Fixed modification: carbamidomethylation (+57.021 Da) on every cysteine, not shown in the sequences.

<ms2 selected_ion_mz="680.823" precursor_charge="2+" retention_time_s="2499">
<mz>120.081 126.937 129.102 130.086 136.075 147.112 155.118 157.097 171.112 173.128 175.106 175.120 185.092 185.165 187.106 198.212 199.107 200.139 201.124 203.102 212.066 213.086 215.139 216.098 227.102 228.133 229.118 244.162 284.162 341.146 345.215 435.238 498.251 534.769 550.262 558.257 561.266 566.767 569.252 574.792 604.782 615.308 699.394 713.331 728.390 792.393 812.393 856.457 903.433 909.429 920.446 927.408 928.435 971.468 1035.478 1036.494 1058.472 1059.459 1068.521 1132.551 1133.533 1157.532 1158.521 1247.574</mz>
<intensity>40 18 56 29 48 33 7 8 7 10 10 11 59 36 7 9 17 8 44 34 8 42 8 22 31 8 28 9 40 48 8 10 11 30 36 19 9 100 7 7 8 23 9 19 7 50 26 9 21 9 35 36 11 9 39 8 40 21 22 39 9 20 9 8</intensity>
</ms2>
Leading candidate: IDPDQIEDM[Oxidation]LR
Reliability: 0.95
Elemental formula: C56H93N15O22S
Neutral mass: 1359.631 Da
Ions assigned: y1 +R (175.120), y3 +M[Oxidation]L (435.238), y4 +D (550.262), y6 +IE (792.393), y7 +Q (920.446), y8 +D (1035.478), y9 +P (1132.551), y9++ (566.767), y10 +D (1247.574), b2 +ID (229.118), b5 +PDQ (569.252), y5-CH4SO (615.308), y6-CH4SO (728.390), y7-CH4SO (856.457), y7-NH3 (903.433), y9-CH4SO++ (534.769), y9-NH3++ (558.257), a2 (201.124), int PDQ (341.146)

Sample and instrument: For digestion, trypsin was used. Tandem mass spectra were obtained by HCD.